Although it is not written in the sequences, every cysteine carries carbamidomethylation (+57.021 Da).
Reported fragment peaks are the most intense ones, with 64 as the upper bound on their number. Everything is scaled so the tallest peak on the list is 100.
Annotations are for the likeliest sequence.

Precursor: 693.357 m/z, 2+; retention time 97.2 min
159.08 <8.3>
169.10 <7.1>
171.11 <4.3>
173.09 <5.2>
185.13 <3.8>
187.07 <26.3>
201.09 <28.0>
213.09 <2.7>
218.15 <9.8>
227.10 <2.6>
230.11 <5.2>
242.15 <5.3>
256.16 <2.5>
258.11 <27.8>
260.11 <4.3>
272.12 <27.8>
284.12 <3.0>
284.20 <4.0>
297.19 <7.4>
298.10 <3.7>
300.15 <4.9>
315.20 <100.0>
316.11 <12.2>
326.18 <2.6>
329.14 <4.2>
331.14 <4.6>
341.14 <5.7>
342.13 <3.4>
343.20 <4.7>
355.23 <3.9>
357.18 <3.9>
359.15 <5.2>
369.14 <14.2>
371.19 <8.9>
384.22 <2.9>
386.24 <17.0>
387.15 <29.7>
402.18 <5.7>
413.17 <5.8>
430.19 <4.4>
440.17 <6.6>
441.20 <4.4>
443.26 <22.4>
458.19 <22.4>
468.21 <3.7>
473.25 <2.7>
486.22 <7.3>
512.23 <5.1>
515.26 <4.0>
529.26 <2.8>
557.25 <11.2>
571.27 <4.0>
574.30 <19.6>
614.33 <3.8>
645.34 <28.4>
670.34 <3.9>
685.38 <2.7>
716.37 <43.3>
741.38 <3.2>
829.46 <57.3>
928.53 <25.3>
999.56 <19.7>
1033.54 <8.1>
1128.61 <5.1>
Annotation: 159.08 = a2, 169.10 = AP internal, 171.11 = AV internal, 173.09 = AE-28 internal, 185.13 = LA internal, 187.07 = b2, 201.09 = AE internal, 218.15 = y2, 230.11 = a3, 256.16 = LAA internal, 258.11 = b3, 260.11 = AMG internal, 272.12 = AEA internal, 284.20 = AVL internal, 297.19 = y3-18, 298.10 = DAE-18 internal, 300.15 = EAV internal, 315.20 = y3, 316.11 = DAE internal, 331.14 = AAMG internal, 355.23 = AVLA internal, 359.15 = a4, 369.14 = b4-18, 371.19 = AEAV internal, 386.24 = y4, 387.15 = b4, 430.19 = a5, 440.17 = b5-18, 443.26 = y5, 458.19 = b5, 557.25 = b6, 574.30 = y6, 645.34 = y7, 670.34 = b7, 716.37 = y8, 741.38 = b8, 829.46 = y9, 928.53 = y10, 999.56 = y11, 1128.61 = y12
ID: ADAEAVLAAMGAPAK (near certain)
Chemical formula: C59H100N16O20S
Explained intensity: 87%
Bonds covered: 12 of 14
Order taken from the database: A1-D2, A14-K15

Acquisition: The study's record names Alteromonas macleodii and Ruegeria pomeroyi DSS-3. Conditions of this sample: strain: DSS-3; material: cells; medium: acetate. Digestion was done with trypsin. The experiment used Orbitrap Fusion as its mass spectrometer.